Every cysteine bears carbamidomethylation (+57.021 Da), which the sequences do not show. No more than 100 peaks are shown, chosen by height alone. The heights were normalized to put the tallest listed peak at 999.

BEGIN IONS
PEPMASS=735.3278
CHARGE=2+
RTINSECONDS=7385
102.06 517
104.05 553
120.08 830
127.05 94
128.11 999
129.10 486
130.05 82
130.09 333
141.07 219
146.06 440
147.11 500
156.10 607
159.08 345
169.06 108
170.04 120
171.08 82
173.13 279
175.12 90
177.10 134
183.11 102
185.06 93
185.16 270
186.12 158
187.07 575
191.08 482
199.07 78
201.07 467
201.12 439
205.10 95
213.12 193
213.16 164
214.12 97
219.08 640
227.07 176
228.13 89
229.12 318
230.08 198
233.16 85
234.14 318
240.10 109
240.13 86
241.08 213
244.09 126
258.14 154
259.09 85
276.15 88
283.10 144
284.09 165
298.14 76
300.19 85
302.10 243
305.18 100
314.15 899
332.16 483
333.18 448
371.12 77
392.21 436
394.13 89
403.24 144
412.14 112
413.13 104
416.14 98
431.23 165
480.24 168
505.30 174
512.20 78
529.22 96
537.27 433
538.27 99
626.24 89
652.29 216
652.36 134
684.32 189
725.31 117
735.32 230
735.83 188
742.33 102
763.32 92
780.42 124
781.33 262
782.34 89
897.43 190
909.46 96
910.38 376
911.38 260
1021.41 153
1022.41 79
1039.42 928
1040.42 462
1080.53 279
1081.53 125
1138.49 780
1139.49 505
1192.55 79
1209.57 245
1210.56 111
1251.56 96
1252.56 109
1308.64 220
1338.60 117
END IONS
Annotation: 147.11 (y1); 276.15 (y2); 333.18 (y3); 480.24 (y4); 537.27 (y5); 652.29 (y6); 781.33 (y7); 910.38 (y8); 1039.42 (y9); 1138.49 (y10); 1251.56 (y11); 1338.60 (y12); 219.08 (b2); 332.16 (b3); 431.23 (b4); 129.10 (y1-H2O); 130.09 (y1-NH3); 258.14 (y2-H2O); 763.32 (y7-H2O); 1021.41 (y9-H2O); 201.07 (b2-H2O); 314.15 (b3-H2O); 191.08 (a2); 403.24 (a4); 735.32 (parent²⁺); 159.08 (int GE-CO); 169.06 (int GE-H2O); 173.13 (int SI-CO); 177.10 (int GF-CO); 183.11 (int SI-H2O); 185.16 (int IV-CO); 187.07 (int GE); 201.12 (int SI); 205.10 (int GF); 213.16 (int IV); 229.12 (int VE); 241.08 (int EE-H2O); 259.09 (int EE); 284.09 (int EDG-H2O); 300.19 (int SIV); 302.10 (int EDG); 102.06 (imm(E)); 104.05 (imm(M)); 120.08 (imm(F)); 538.27 (y5 M+1); 735.83 (parent²⁺ M+1); 782.34 (y7 M+1); 911.38 (y8 M+1); 1022.41 (y9-H2O M+1); 1040.42 (y9 M+1); 1139.49 (y10 M+1); 1252.56 (y11 M+1)
Likeliest peptide: MSIVEEEDGFGEK
Estimated confidence: near certain
Next best: none close
Mods: none; Elemental formula: C62H96N14O25S; Mass error: +1.3 ppm; From protein: Alpha-1,4 glucan phosphorylase (bma-pygl-1, A0A0K0JKZ9); Protein positions: 429-441; Species: Brugia malayi; Precursor neutral mass: 1468.641 Da; Order taken from the database: none

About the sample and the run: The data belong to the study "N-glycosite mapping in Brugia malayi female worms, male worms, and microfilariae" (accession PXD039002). The sample material stems from Brugia malayi. Recorded for this sample: material: whole worms; time: adult male; treatment: PNGase F deglycosylation in 18O water; extract: total tryptic peptides (no enrichment). Cleaved with trypsin. The instrument in this experiment was Q Exactive.